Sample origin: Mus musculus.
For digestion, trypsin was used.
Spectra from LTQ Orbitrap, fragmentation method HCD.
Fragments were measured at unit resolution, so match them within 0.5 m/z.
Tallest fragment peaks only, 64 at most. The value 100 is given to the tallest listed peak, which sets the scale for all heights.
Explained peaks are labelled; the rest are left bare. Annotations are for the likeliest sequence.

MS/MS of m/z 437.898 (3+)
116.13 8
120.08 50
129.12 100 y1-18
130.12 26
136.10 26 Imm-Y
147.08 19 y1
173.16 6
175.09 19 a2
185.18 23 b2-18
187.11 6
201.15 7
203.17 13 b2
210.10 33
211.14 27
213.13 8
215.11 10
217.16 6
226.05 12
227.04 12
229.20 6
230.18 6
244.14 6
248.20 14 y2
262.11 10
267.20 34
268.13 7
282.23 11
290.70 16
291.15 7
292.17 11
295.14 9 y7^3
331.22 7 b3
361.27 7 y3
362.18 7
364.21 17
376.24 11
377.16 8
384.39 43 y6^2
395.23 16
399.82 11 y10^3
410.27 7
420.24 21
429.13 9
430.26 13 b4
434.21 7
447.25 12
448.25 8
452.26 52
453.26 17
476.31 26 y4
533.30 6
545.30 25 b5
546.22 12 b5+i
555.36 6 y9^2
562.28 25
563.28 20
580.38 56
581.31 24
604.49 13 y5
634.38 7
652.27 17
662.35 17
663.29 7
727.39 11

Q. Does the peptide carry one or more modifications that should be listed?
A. No, none.

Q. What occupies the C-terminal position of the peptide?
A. It is lysine (K).

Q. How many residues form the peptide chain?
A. The peptide is 11 residues long.

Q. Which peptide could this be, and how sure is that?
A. DSKVDYKDITK, very strong, 99%

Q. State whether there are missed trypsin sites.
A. Number missed: 2, directly after K3 and K7.

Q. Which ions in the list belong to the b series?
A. b2, b3, b4 and b5.

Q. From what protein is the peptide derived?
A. Zinc finger protein 638 (Znf638, Q61464), residues 1475 to 1485; the same sequence is also encoded elsewhere (other genes: 1).